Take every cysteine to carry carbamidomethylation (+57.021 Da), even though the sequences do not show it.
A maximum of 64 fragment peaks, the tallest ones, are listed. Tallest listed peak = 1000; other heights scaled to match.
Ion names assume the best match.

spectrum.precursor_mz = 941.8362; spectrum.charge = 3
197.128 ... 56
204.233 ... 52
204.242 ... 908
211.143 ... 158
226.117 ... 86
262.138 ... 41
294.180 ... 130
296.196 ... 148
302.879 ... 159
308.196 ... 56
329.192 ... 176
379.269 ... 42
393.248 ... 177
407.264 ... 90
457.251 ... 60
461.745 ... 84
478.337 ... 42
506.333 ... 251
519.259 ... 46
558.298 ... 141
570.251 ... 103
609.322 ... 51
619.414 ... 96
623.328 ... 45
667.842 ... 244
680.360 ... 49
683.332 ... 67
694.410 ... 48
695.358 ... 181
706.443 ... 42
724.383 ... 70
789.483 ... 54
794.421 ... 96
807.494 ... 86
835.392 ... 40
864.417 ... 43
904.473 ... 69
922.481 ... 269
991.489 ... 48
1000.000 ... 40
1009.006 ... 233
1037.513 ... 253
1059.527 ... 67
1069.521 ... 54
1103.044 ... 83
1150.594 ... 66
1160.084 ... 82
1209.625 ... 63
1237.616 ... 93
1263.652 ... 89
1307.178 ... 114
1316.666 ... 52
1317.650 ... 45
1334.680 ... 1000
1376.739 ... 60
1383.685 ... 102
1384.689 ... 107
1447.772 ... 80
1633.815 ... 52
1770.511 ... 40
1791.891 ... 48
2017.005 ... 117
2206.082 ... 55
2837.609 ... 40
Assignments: 329.19 -> y3 +PGR, 457.25 -> y4 +Q, 558.30 -> y5 +T, 695.36 -> y6 +H, 794.42 -> y7 +V, 922.48 -> y9 +GA, 461.75 -> y9 2+, 1037.51 -> y10 +D, 519.26 -> y10 2+, 1150.59 -> y11 +I, 1237.62 -> y12 +S, 1334.68 -> y13 +P, 667.84 -> y13 2+, 1447.77 -> y14 +L, 724.38 -> y14 2+, 1633.82 -> y16 +GE, 1791.89 -> y18 +GT, 2017.01 -> y20 +PQ, 1009.01 -> y20 2+, 1059.53 -> y21 2+ +T, 1103.04 -> y22 2+ +S, 1307.18 -> y26 2+, 211.14 -> b2 +LP, 308.20 -> b3 +P, 407.26 -> b4 +V, 506.33 -> b5 +V, 619.41 -> b6 +L, 706.44 -> b7 +S, 807.49 -> b8 +T, 1376.74 -> b14, 904.47 -> y9-H2O, 1316.67 -> y13-H2O, 1317.65 -> y13-NH3, 1000.00 -> y20-H2O 2+, 789.48 -> b8-H2O, 379.27 -> a4, 478.34 -> a5, 197.13 -> int(PV), 226.12 -> int(PQ), 294.18 -> int(PPV), 296.20 -> int(PVV), 393.25 -> int(PPVV), 570.25 -> int(PQGTGE)
Top hit: LPPVVLSTPQGTGELPSIDGAVHTQPGR
Chance of being right: 99%
Mods: none
Precursor mass error: -2.1 ppm
Cleavages seen: 20 of 27
Source protein: Titin (Ttn, A2ASS6)
Residues: 3801-3828
Neutral mass: 2822.487 Da
Order not fixed by the main ion series: L1-P2, P9-Q10, G11-T12, G13-E14, G20-A21, P26-R28

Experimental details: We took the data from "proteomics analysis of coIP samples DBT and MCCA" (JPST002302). The sample derives from Mus musculus. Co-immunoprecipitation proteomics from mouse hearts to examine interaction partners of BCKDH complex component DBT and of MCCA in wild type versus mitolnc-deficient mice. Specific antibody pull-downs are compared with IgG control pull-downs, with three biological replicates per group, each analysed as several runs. Recorded for this sample: genotype: wild type; treatment: anti-MCCA antibody pull-down. The digest was prepared with trypsin. Instrument: Q Exactive; fragmentation: HCD.